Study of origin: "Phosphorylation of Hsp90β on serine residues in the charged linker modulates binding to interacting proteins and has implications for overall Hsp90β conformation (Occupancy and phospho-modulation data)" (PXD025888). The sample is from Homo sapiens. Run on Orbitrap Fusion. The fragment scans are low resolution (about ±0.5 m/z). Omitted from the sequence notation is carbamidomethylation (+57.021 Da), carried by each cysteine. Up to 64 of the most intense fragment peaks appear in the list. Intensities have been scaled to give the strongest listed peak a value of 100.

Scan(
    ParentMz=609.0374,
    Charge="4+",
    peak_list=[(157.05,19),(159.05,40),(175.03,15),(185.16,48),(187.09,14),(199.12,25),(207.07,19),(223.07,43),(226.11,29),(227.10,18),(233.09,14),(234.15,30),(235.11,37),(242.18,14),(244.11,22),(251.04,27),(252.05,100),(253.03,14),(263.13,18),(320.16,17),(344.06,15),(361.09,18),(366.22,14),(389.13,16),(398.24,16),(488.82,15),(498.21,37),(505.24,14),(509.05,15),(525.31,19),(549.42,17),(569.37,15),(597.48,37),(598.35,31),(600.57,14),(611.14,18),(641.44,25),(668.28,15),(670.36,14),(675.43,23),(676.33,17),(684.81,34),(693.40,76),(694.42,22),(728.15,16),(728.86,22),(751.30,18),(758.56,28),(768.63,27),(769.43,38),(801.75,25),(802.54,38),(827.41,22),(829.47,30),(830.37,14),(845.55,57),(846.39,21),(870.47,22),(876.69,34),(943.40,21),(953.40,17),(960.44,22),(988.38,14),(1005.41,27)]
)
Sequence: ENYSSYSSFSSPHMK[+8.0142]PAPVGSR[+10.0083] [99%]
Modified residues: a heavy SILAC label on K15 and a heavy SILAC label on R22
Elemental formula: C93[13C]12H155N23[15N]6O35S
Error: +0.8 ppm
Matched intensity: 30%
Bond coverage: 11 of 21
From protein: DBIRD complex subunit ZNF326 (ZNF326, Q5BKZ1)
Protein's organism: Homo sapiens
Precursor neutral mass: 2432.120 Da
Residues the ladder does not order: E1-N2, Y3-Y6, S11-P12, P16-A17, P18-S21
Fragment assignments: {"693.40": "y7", "845.55": "y16^2", "185.16": "y1", "684.81": "y13^2", "829.47": "y8", "226.11": "b2-H2O", "758.56": "y14^2", "641.44": "y12^2", "675.43": "y7-H2O", "694.42": "y7+i", "244.11": "b2", "960.44": "y9", "525.31": "y5", "549.42": "y10^2", "389.13": "b3-H2O", "830.37": "y8+i"}